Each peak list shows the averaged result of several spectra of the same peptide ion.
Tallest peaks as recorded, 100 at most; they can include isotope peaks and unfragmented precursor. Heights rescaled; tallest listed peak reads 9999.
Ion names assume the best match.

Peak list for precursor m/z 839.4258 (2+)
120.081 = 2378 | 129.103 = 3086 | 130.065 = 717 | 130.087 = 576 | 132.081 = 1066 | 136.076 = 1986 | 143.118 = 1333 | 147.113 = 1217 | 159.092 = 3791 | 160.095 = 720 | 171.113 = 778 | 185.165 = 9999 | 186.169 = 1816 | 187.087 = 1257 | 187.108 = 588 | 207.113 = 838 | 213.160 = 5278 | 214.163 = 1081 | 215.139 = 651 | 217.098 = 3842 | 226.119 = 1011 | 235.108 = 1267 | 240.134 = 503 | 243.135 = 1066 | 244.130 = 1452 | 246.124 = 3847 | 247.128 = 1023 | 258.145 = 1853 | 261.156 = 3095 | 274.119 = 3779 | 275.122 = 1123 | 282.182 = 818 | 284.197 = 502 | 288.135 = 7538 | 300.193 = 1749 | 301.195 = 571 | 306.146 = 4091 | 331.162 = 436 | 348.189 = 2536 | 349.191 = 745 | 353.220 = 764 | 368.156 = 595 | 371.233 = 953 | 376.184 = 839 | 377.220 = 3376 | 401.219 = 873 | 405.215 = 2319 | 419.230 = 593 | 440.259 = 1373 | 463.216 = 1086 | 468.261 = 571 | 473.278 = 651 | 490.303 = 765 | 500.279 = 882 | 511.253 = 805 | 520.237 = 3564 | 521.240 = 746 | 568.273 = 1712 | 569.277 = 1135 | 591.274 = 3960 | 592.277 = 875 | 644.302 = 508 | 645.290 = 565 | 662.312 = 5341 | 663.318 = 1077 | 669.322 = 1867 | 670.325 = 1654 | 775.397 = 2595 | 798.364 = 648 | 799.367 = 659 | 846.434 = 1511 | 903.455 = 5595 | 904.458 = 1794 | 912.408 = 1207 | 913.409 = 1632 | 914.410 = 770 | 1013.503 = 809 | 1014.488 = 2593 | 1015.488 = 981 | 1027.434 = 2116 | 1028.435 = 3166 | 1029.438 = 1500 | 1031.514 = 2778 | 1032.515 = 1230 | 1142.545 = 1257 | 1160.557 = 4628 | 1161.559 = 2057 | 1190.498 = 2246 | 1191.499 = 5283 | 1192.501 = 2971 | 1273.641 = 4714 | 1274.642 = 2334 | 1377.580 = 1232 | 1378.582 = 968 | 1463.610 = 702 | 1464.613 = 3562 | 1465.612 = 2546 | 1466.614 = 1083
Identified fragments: y1 +K at 147.113, y2 +N at 261.156, y3 +D at 376.184, y4 +S at 463.216, y5 +G at 520.237, y6 +A at 591.274, y7 +A at 662.312, y9 +AI at 846.434, y11 +QG at 1031.514, y12 +E at 1160.557, y13 +L at 1273.641, b2 +FS at 235.108, b3 +A at 306.146, b4 +V at 405.215, b7 +LEQ at 775.397, b9 +GA at 903.455, y1-H2O at 129.103, y1-NH3 at 130.087, y2-NH3 at 244.130, y7-H2O at 644.302, y7-NH3 at 645.290, y11-H2O at 1013.503, y11-NH3 at 1014.488, y12-H2O at 1142.545, b2-H2O at 217.098, b3-H2O at 288.135, a2 at 207.113, a4 at 377.220, internal AV-CO at 143.118, internal AV at 171.113, internal VL-CO at 185.165, internal VL at 213.160, internal LE-CO at 215.139, internal SAV-H2O at 240.134, internal LE at 243.135, internal SAV at 258.145, internal AVL at 284.197, internal SAVL at 371.233, F immonium at 120.081, internal VL-CO 13C at 186.169, internal VL 13C at 214.163, y5 13C at 521.240, y6 13C at 592.277, y7 13C at 663.318, b9 13C at 904.458, y11-NH3 13C at 1015.488, y11 13C at 1032.515, y12 13C at 1161.559, y13 13C at 1274.642
Top candidate: FSAVLEQGAIAAGSDNK 0.99
Modifications: none | Calculated mass: 1676.8370 Da | Share of listed intensity explained: 61% | Residues the ladder does not order: F1-S2

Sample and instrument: The origin of the sample is Escherichia coli. Method used for fragmentation: HCD.